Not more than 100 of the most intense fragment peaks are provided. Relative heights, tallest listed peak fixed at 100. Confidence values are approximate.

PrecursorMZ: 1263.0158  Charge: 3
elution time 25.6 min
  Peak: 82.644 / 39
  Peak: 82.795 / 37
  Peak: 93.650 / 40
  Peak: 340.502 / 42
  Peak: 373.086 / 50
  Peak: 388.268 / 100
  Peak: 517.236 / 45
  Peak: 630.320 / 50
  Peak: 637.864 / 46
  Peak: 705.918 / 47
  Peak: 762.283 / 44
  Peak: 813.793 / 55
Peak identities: 388.268: y2, 630.320: b5, 517.236: b4
Candidates:
#1 (itraq4)-GGEELLPPESTPIPANLSQNLEAAAATQVAVSVPK(itraq4) (0.60)
#2 none of these (0.40)
Measured neutral mass: 3786.026 Da

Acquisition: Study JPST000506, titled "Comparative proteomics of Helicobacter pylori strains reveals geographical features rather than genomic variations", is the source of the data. Conditions of this sample: organism: Helicobacter pylori. Digestion enzyme: trypsin.